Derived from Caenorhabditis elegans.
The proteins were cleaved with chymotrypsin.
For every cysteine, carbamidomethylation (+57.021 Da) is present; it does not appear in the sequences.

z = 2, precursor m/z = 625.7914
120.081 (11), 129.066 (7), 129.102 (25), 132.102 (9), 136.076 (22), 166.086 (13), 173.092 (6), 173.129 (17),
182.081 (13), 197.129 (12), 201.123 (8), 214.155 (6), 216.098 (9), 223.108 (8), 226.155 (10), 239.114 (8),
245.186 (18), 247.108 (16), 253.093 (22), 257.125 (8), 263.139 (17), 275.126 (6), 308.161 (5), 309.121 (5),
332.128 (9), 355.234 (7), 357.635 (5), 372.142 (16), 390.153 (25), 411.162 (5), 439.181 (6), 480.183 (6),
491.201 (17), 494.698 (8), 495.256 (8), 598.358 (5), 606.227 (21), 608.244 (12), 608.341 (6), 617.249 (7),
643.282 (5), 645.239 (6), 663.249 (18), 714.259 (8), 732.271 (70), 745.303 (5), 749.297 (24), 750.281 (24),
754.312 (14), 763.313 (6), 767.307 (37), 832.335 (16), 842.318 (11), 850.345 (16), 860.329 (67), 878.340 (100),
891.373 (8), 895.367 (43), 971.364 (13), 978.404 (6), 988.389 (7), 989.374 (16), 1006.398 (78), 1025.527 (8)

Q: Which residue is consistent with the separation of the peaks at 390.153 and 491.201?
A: The gap equals 101.048 and corresponds to threonine (T), which has a residue mass of 101.048.

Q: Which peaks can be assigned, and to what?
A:
mz,ion
132.102,y(1) +L
245.186,y(2) +I
253.093,b(2) +DH
390.153,b(3) +H
491.201,b(4) +T
606.227,b(5) +D
663.249,b(6) +G
332.128,b(6)++
750.281,b(7) +S
878.340,b(8) +Q
1006.398,b(9) +Q
355.234,y(3)-H2O
372.142,b(3)-H2O
645.239,b(6)-H2O
732.271,b(7)-H2O
860.329,b(8)-H2O
988.389,b(9)-H2O
989.374,b(9)-NH3
494.698,b(9)-H2O++
850.345,a(8)
978.404,a(9)
216.098,int(SQ)
239.114,int(HT)
257.125,int(QQ)
275.126,int(HH)
411.162,int(HTDG)

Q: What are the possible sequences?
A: DHHTDGSQQIL [99%]

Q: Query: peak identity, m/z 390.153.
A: m/z: 390.153 | Ion: b(3) | Description: the first 3 residues (DHH), charge 1+

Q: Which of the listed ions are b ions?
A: b2, b3, b4, b5, b6, b7, b8 and b9.

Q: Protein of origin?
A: ERGIC-53-like protein (ile-1, G5EDE8), residues 160 to 170.